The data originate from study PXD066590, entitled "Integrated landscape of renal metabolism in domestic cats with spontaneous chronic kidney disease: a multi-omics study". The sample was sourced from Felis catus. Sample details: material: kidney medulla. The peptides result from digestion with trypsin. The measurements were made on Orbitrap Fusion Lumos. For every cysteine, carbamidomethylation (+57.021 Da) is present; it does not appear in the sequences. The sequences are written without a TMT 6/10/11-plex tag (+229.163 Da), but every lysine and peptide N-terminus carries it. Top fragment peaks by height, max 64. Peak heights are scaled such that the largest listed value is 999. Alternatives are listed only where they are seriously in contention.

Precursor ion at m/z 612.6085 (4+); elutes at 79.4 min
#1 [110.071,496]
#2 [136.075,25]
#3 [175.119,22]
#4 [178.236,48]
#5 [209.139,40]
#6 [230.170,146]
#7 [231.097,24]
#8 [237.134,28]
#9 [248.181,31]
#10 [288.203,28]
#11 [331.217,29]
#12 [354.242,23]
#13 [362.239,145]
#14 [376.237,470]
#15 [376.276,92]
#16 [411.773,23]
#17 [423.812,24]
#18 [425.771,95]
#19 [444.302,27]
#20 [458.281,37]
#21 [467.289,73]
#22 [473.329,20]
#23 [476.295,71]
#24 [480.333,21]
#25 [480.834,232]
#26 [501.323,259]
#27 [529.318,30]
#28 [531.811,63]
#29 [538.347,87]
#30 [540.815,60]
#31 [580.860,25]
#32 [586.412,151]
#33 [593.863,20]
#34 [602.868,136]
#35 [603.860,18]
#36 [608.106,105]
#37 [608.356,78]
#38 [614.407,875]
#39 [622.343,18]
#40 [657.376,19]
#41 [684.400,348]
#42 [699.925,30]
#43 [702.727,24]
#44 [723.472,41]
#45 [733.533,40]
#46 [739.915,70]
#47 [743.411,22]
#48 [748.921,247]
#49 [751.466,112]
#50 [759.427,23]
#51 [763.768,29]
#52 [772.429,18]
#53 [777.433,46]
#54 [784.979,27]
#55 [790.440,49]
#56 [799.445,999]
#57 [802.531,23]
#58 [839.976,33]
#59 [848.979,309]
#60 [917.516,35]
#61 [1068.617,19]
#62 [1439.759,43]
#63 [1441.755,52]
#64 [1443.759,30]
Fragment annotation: 376.276 (y1 +K), 733.533 (y2 +K), 423.812 (y3^2 +L), 480.834 (y4^2 +N), 538.347 (y5^2 +D), 602.868 (y6^2 +E), 684.400 (y7^2 +Y), 748.921 (y8^2 +E), 799.445 (y9^2 +T), 848.979 (y10^2 +V), 917.516 (y11^2 +H), 331.217 (b1 +T), 444.302 (b2 +I), 501.323 (b3 +G), 614.407 (b4 +L), 751.466 (b5 +H), 376.237 (b5^2), 425.771 (b6^2 +V), 476.295 (b7^2 +T), 540.815 (b8^2 +E), 622.343 (b9^2 +Y), 593.863 (y6-18^2), 739.915 (y8-18^2), 790.440 (y9-18^2), 839.976 (y10-18^2), 467.289 (b7-18^2), 531.811 (b8-18^2), 473.329 (a3), 586.412 (a4), 723.472 (a5), 608.106 (parent-18^4), 608.356 (parent-17^4), 209.139 (internal-HV-28), 231.097 (internal-TE), 237.134 (internal-HV), 110.071 (H immonium), 136.075 (Y immonium), 230.170 (cleaved tag)
Sequence: TIGLHVTEYEDNLKK [very strong, 99%]
Modifications: only the fixed ones | Molecular formula: C102[13C]12H186N23[15N]3O32 | Intensity explained: 88% | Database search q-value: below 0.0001 | Organism: Felis catus